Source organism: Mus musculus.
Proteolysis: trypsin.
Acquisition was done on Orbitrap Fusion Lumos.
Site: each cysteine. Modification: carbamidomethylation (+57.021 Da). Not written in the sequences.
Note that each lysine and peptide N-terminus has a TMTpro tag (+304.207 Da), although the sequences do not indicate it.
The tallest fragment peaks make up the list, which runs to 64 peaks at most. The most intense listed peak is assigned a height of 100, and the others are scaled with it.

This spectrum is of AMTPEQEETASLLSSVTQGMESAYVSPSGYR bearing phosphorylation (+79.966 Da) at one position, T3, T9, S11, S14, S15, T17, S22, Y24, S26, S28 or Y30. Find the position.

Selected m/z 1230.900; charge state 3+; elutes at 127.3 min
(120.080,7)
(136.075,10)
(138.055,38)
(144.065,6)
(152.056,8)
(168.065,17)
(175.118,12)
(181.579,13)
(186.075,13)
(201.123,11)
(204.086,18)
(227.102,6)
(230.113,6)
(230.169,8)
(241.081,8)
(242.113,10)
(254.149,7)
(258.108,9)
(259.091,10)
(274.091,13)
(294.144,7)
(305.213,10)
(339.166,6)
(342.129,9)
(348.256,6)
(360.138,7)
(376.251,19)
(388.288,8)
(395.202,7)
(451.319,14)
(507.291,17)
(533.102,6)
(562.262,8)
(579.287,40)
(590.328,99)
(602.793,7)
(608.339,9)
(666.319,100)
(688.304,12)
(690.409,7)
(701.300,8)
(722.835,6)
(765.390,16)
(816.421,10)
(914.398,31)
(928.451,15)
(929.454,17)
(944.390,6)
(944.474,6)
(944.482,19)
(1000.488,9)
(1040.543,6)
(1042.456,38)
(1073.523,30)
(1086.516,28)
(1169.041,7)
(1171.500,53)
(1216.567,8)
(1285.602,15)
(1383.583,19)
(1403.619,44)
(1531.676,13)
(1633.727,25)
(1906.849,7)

ion(s): b(5) at 914.398, b(6) at 1042.456 and b(7) at 1171.500 | fits: T3 | does not fit: T9. Evidence: b(5) at 914.398, b(6) at 1042.456 and b(7) at 1171.500. Fits T3. Does not fit S11. The observation of b(5) at 914.398, b(6) at 1042.456 and b(7) at 1171.500 is consistent with T3 and inconsistent with S14. The site turns out to be T3: AMT(ph)PEQEETASLLSSVTQGMESAYVSPSGYR.

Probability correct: 99%
What each peak is:
mz,ion
175.118,y(1)
395.202,y(3)
579.287,y(5)
666.319,y(6)
765.390,y(7)
928.451,y(8)
1086.516,y(10)
1403.619,y(13)
1531.676,y(14)
376.251,b(1)
507.291,b(2)
688.304,b(3)
914.398,b(5)
1042.456,b(6)
1171.500,b(7)
562.262,y(5)-17
590.328,b(3)-98
816.421,b(5)-98
944.482,b(6)-98
1073.523,b(7)-98
1383.583,b(9)-18
348.256,a(1)
201.123,int. SL
227.102,int. PE
230.113,int. TQ
241.081,int. EE-18
242.113,int. PSG
258.108,int. EQ
259.091,int. EE
342.129,int. EET-18
360.138,int. EET
136.075,imm Y
305.213,cleaved tag
929.454,y(8) iso1